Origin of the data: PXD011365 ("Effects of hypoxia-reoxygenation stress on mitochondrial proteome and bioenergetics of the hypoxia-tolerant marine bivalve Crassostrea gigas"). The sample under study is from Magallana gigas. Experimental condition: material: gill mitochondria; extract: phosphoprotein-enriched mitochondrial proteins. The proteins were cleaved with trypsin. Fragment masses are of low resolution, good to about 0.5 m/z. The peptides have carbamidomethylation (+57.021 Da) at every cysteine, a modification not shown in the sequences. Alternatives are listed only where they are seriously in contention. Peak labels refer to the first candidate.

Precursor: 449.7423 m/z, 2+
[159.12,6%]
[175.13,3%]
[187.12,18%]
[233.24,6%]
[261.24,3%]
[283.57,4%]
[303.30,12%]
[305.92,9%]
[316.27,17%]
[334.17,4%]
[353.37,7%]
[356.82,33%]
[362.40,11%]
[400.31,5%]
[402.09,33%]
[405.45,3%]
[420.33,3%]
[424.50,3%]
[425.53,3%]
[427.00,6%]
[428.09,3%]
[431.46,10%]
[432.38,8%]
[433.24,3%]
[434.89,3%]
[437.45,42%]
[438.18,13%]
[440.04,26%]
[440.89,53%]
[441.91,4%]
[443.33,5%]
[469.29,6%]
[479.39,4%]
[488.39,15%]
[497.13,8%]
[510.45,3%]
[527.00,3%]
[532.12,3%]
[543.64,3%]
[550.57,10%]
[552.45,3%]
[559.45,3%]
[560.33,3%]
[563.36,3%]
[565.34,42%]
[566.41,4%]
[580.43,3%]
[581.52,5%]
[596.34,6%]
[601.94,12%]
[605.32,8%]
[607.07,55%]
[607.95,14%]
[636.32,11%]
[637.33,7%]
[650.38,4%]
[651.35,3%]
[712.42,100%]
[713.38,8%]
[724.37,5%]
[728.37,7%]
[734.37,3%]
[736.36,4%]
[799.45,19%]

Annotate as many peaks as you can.
159.12 a2; 175.13 y1; 187.12 b2; 303.30 y2; 316.27 b3-H2O; 334.17 b3; 356.82 y5 2+; 402.09 y3; 440.89 prec-H2O 2+; 469.29 a4; 497.13 b4; 565.34 y4; 566.41 y4 iso1; 596.34 b5; 712.42 y5; 713.38 y5 iso1; 724.37 b6; 799.45 y6

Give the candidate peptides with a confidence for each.
1. VSFYVQR 99%

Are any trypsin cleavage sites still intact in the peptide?
No.

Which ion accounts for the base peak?
The ion at m/z 712.42 is y5, corresponding to the last 5 residues (FYVQR), charge 1+.

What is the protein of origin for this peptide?
Rho GDP-dissociation inhibitor 3 (A0A8W8LTW2), residues 120 to 126; it is shared, with other genes numbering 2.